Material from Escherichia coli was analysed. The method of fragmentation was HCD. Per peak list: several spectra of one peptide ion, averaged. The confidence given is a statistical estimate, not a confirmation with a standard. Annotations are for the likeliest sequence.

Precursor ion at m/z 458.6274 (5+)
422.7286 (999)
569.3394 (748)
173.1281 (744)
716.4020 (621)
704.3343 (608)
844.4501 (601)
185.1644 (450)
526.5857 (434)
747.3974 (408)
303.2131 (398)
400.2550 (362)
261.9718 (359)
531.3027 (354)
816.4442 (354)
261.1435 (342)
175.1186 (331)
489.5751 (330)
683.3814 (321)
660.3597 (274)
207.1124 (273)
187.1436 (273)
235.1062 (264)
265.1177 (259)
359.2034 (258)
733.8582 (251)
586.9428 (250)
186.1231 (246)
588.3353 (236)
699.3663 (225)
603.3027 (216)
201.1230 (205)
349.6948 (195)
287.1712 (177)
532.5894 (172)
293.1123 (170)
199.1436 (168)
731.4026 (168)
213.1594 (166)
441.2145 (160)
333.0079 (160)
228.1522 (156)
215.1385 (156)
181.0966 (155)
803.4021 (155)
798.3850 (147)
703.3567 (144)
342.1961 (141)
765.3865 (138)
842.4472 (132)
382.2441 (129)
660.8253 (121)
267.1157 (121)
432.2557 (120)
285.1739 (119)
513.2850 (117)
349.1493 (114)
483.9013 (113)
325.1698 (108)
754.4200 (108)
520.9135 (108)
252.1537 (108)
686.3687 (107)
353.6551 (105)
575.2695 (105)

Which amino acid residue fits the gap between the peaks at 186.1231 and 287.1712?
The residue matching the gap of 101.0481 is threonine (T), residue mass 101.0477.

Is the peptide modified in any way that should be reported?
None.

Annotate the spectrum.
y(1)+ +R (175.12) | y(2)+ +K (303.21) | y(3)+ +E (432.26) | y(5)+ +EV (660.36) | y(6)+ +S (747.40) | y(7)+ +P (844.45) | y(7)++ (422.73) | y(10)++ +HSH (603.30) | y(12)++ +FN (733.86) | y(12)+++ (489.58) | y(13)++ +E (798.39) | y(13)+++ (532.59) | b(2)+ +GK (186.12) | b(3)+ +T (287.17) | b(4)+ +L (400.26) | b(4)-H2O+ (382.24) | b(5)-H2O+ (513.29)

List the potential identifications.
GKTLMYEFNHSHPSEVEKR, 99%

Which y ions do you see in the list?
y1, y2, y3, y5, y6, y7, y10, y12 and y13.

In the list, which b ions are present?
b2, b3 and b4.

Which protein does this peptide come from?
Galactoside O-acetyltransferase (lacA, P07464), residues 29 to 47.